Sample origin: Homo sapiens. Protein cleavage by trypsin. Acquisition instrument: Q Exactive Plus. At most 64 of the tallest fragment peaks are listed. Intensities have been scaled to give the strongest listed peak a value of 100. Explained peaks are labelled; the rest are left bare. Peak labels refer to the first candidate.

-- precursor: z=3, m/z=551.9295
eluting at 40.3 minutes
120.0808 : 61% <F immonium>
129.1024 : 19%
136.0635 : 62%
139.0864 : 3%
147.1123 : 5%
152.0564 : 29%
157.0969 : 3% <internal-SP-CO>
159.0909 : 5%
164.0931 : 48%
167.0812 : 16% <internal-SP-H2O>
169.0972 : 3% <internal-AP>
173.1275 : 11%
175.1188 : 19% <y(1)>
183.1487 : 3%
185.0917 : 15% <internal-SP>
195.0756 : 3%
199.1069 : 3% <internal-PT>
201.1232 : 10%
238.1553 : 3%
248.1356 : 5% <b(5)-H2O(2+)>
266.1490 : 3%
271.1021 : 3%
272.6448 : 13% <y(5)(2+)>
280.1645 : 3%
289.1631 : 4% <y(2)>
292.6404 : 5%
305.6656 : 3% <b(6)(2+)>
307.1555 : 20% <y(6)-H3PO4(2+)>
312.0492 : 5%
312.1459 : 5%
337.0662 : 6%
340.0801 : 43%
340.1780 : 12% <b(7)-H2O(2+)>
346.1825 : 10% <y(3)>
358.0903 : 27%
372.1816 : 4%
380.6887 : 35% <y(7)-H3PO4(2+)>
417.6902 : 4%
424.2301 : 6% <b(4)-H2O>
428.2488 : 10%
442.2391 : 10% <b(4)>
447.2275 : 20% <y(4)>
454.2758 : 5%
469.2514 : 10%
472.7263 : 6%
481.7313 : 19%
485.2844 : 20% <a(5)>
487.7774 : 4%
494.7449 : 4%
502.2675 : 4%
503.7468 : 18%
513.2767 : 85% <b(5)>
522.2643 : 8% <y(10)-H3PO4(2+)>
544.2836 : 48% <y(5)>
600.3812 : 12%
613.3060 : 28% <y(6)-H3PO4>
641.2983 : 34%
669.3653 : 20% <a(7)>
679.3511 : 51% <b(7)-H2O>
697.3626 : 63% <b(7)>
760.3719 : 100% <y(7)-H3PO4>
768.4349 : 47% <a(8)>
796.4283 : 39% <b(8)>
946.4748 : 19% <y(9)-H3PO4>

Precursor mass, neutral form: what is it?
Result 1652.767 Da; calc: (m/z − 1.00728) × 3.

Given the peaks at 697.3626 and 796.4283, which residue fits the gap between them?
Observed difference: 99.0657. Matching residue: valine (V). Residue mass: 99.0684.

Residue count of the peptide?
The peptide is 15 residues long.

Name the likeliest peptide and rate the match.
RSPTAPSVFS[Phospho]PTGNR
Confidence: high, 99%
Competing matches: none close

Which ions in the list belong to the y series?
y1, y2, y3, y4 and y5.